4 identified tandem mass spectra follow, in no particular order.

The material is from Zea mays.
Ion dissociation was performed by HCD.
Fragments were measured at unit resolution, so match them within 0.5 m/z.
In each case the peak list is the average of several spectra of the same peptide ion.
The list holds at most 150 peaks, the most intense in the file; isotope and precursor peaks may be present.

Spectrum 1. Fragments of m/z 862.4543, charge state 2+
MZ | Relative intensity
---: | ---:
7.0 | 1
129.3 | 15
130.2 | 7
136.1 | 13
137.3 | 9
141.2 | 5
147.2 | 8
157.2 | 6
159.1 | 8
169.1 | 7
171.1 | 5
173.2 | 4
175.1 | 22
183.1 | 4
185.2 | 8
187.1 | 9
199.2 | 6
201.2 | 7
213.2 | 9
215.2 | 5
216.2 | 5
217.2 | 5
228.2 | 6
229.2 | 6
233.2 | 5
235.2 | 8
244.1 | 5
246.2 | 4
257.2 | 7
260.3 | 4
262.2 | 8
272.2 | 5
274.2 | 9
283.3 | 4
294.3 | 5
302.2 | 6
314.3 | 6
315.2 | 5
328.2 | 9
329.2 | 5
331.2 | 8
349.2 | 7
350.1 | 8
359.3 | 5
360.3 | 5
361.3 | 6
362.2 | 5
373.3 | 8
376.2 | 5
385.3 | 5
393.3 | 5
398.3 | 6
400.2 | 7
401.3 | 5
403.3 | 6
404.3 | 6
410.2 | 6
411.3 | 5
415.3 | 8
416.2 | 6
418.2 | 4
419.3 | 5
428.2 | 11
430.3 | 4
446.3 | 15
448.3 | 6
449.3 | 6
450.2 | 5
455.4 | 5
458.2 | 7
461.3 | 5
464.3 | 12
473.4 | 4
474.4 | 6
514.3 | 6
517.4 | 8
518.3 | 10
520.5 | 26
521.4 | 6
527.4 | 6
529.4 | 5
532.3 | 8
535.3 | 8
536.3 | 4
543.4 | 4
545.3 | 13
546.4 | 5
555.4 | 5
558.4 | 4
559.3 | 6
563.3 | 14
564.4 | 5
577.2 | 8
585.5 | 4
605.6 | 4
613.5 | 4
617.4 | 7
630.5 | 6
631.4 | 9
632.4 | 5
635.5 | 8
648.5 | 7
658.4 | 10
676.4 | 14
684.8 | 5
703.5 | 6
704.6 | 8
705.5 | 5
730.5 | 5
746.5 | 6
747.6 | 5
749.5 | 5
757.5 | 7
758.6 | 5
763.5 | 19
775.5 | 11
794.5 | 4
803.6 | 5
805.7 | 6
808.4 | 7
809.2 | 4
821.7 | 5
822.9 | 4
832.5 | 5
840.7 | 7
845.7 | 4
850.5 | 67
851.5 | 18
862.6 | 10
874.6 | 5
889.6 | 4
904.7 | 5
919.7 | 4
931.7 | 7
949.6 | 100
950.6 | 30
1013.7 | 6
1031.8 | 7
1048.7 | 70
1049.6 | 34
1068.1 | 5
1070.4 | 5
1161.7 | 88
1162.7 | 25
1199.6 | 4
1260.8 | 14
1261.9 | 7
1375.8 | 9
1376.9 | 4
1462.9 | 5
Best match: GGFSDVLVVSQDFVVR
Match confidence: 0.99
PTMs: none | Formula: C78H122N20O24 | Share of listed intensity explained: 55% | Backbone bonds with an ion: 13 of 15 | Order not shown by the fragments: G1-F3
Ion assignments: 175.1 (y1 +R), 274.2 (y2 +V), 373.3 (y3 +V), 520.5 (y4 +F), 635.5 (y5 +D), 763.5 (y6 +Q), 850.5 (y7 +S), 949.6 (y8 +V), 1048.7 (y9 +V), 1161.7 (y10 +L), 1260.8 (y11 +V), 1375.8 (y12 +D), 1462.9 (y13 +S), 262.2 (b3 +GGF), 349.2 (b4 +S), 464.3 (b5 +D), 563.3 (b6 +V), 676.4 (b7 +L), 775.5 (b8 +V), 874.6 (b9 +V), 157.2 (y1-18), 257.2 (y2-17), 617.4 (y5-18), 832.5 (y7-18), 931.7 (y8-18), 244.1 (b3-18), 331.2 (b4-18), 446.3 (b5-18), 545.3 (b6-18), 658.4 (b7-18), 757.5 (b8-18), 535.3 (a6), 648.5 (a7), 521.4 (y4+i), 546.4 (b6-18+i), 564.4 (b6+i), 758.6 (b8-18+i), 851.5 (y7+i), 950.6 (y8+i), 1049.6 (y9+i), 1162.7 (y10+i), 1261.9 (y11+i), 1376.9 (y12+i)

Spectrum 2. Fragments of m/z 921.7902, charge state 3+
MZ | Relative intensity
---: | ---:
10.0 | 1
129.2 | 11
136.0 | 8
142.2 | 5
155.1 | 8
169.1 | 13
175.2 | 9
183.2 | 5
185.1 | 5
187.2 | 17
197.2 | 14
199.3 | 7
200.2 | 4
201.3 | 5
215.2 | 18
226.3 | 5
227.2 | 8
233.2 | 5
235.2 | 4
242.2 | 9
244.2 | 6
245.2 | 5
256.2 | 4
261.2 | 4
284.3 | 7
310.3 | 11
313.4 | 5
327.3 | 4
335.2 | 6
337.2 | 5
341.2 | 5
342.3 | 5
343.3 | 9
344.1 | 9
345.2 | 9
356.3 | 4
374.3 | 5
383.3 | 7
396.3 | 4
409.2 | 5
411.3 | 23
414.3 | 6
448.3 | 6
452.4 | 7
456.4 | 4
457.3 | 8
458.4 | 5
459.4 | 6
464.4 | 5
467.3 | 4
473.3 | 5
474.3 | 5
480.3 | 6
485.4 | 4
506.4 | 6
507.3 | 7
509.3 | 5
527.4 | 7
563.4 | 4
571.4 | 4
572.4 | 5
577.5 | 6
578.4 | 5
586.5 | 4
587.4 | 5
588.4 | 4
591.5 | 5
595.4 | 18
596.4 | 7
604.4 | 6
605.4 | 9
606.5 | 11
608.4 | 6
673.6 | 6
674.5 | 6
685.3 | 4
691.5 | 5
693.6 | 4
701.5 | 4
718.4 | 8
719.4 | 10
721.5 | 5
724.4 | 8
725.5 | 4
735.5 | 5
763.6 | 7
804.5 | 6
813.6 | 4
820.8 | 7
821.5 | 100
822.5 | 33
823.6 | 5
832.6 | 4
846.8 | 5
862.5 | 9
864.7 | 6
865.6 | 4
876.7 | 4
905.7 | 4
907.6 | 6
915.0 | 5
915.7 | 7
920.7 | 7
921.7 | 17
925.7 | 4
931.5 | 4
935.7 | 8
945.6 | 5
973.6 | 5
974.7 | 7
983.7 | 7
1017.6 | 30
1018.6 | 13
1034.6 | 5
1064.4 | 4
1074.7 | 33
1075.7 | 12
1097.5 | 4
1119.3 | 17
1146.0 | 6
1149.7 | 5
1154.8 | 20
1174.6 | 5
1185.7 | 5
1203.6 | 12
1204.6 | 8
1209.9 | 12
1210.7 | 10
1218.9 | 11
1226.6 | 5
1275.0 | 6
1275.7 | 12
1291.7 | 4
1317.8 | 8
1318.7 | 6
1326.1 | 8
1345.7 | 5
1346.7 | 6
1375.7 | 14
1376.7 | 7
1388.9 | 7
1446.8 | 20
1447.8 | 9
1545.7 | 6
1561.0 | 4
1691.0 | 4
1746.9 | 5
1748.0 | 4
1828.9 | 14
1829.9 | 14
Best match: ITLQAAAEHPWVAGDEGPVPEFIC[+57.0215]R
Match confidence: 0.99
PTMs: carbamidomethylation on C24 | Formula: C124H187N33O37S | Share of listed intensity explained: 47% | Backbone bonds with an ion: 16 of 24 | Order not shown by the fragments: I1-T2, L3-Q4, A6-E8, P10-V12, G14-D15, P18-V19
Ion assignments: 175.2 (y1 +R), 335.2 (y2 +C[+57.0215]), 448.3 (y3 +I), 595.4 (y4 +F), 724.4 (y5 +E), 821.5 (y6 +P), 411.3 (y6^2), 1017.6 (y8 +PV), 1074.7 (y9 +G), 1203.6 (y10 +E), 1375.7 (y12 +GD), 1446.8 (y13 +A), 1828.9 (y16 +PWV), 983.7 (y17^2 +H), 1119.3 (y20^2 +AAE), 1154.8 (y21^2 +A), 215.2 (b2 +IT), 456.4 (b4 +LQ), 527.4 (b5 +A), 935.7 (b9), 1317.8 (b12 +PWV), 1388.9 (b13 +A), 1561.0 (b15 +GD), 1746.9 (b17 +EG), 804.5 (y6-17), 1185.7 (y10-18), 197.2 (b2-18), 310.3 (b3-18), 187.2 (a2), 1218.9 (y22^2 or b11), 596.4 (y4+i), 725.5 (y5+i), 822.5 (y6+i), 1018.6 (y8+i), 1075.7 (y9+i), 1204.6 (y10+i), 1376.7 (y12+i), 1447.8 (y13+i), 1748.0 (b17+i), 1829.9 (y16+i)

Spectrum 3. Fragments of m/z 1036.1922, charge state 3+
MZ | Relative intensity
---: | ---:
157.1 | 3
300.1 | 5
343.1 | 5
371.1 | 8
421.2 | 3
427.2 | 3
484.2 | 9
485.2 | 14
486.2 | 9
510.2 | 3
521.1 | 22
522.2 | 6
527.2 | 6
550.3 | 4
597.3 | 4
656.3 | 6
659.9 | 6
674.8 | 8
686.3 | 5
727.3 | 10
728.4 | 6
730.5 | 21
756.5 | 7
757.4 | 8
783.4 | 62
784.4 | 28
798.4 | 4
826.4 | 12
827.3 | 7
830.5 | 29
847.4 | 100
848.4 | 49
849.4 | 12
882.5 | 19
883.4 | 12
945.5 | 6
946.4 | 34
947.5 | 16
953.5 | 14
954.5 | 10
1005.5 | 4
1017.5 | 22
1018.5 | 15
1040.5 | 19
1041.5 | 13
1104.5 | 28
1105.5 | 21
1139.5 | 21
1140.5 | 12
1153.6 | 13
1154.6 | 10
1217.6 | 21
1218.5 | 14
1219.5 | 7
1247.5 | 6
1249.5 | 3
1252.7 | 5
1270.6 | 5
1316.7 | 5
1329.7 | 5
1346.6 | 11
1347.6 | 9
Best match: GTSFGAPC[+57.0215]LLENVLAEMVISAVPSIEM[+15.9949]VR
Match confidence: 0.90
PTMs: carbamidomethylation on C8 and oxidation on M27 | Formula: C135H224N34O43S3 | Share of listed intensity explained: 49% | Backbone bonds with an ion: 13 of 28 | Order not shown by the fragments: G1-A6, P7-N12, A15-E16, P23-I25, M27-R29
Ion assignments: 421.2 (y3 +M[+15.9949]VR), 550.3 (y4 +E), 847.4 (y7 +PSI), 946.4 (y8 +V), 1017.5 (y9 +A), 1104.5 (y10 +S), 1217.6 (y11 +I), 1316.7 (y12 +V), 521.1 (b6), 1247.5 (b12), 1346.6 (b13 +V), 730.5 (b14^2 +L), 830.5 (b16^2 +AE), 945.5 (b18^2 +MV), 157.1 (y1-18), 522.2 (b6+i), 848.4 (y7+i), 947.5 (y8+i), 1018.5 (y9+i), 1218.5 (y11+i), 1347.6 (b13+i)

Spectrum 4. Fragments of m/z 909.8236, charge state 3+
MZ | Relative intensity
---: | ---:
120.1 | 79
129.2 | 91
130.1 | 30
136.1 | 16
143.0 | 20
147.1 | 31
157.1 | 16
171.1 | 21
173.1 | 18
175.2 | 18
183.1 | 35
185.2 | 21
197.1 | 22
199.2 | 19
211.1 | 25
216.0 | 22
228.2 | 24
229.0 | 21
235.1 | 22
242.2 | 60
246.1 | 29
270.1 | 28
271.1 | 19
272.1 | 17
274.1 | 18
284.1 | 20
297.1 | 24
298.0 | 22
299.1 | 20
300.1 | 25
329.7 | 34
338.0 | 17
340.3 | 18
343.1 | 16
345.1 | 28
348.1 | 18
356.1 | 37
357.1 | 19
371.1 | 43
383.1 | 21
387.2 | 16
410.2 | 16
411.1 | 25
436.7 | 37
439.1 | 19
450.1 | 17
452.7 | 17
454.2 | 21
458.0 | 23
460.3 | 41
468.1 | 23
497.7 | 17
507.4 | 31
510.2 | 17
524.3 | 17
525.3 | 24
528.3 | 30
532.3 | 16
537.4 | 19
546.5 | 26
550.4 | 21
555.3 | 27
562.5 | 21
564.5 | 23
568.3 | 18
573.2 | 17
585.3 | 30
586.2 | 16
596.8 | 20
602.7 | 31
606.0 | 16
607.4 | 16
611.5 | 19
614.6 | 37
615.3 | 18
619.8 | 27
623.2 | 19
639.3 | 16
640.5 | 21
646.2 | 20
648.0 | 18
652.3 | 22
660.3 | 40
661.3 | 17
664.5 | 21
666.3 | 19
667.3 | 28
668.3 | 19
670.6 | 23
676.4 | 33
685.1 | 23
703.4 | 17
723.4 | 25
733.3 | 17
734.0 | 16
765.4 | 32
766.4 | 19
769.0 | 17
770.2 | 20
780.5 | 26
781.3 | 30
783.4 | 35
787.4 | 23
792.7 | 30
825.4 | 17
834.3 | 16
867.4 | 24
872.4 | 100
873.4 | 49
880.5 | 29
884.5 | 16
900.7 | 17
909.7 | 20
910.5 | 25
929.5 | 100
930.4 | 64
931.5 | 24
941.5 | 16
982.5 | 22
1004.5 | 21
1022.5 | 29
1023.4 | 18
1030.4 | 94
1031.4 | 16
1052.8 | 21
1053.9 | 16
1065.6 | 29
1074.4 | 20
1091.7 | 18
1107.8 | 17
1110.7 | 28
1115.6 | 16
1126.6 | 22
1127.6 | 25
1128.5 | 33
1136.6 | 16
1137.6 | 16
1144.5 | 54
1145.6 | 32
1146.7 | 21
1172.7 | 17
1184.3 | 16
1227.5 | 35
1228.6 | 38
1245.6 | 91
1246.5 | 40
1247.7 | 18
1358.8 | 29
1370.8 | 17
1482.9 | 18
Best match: IKNPAQLDAALSFLTNTGPDSLDVVK
Match confidence: 0.99
PTMs: none | Formula: C121H199N31O40 | Share of listed intensity explained: 35% | Backbone bonds with an ion: 18 of 25 | Order not shown by the fragments: I1-K2, P4-A5, S12-L14, P19-D20, S21-L22
Ion assignments: 147.1 (y1 +K), 246.1 (y2 +V), 345.1 (y3 +V), 460.3 (y4 +D), 660.3 (y6 +SL), 872.4 (y8 +PD), 436.7 (y8^2), 929.5 (y9 +G), 1030.4 (y10 +T), 1144.5 (y11 +N), 1245.6 (y12 +T), 242.2 (b2 +IK), 356.1 (b3 +N), 524.3 (b5 +PA), 652.3 (b6 +Q), 765.4 (b7 +L), 880.5 (b8 +D), 1022.5 (b10 +AA), 568.3 (b11^2 +L), 1482.9 (b14 +SFL), 555.3 (y5-18), 1228.6 (y12-17), 1004.5 (b10-18), 676.4 (b13-18^2), 783.4 (b15-18^2), 120.1 (F immonium), 661.3 (y6+i), 766.4 (b7+i), 873.4 (y8+i), 930.4 (y9+i), 1023.4 (b10+i), 1031.4 (y10+i), 1145.6 (y11+i), 1246.5 (y12+i)